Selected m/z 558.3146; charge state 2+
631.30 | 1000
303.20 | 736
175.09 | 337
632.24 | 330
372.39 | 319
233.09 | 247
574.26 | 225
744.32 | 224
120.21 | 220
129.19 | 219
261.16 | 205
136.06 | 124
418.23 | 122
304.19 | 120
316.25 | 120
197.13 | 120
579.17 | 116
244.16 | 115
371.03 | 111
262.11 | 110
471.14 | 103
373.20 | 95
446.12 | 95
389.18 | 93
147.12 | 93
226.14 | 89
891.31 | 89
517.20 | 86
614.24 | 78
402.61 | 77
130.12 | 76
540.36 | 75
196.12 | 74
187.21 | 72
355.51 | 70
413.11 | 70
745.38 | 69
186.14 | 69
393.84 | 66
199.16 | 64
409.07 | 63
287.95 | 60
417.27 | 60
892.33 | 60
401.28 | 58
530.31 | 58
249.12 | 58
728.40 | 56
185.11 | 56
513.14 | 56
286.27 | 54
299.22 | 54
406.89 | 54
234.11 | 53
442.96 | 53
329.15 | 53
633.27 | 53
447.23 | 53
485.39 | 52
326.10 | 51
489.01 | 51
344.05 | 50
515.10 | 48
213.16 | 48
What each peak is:
175.09  y1 +R
303.20  y2 +K
418.23  y3 +D
517.20  y4 +V
574.26  y5 +G
631.30  y6 +G
316.25  y6 2+
744.32  y7 +L
485.39  b4
401.28  y3-NH3
614.24  y6-NH3
197.13  a2
632.24  y6 isotope
745.38  y7 isotope
Rank 1: [Ammonia-loss]-QIFLGGVDKR
Match probability: 99%
PTMs: ammonia loss on the N-terminus | Formula: C51H82N14O14 | Precursor mass error: +1.0 ppm | Share of listed intensity explained: 44% | Bonds covered: 7 of 9 | Taxon: Mus musculus | Residues the ladder does not order: Q1-F3

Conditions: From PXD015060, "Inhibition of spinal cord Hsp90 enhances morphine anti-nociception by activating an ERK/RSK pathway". The sample under study is from Mus musculus. Conditions of this sample: material: spinal cord lysate; extract: SDS-PAGE gel slice, in-gel trypsin digest. Spectrometer: Orbitrap Fusion Lumos. Fragment m/z values are accurate only to about 0.5.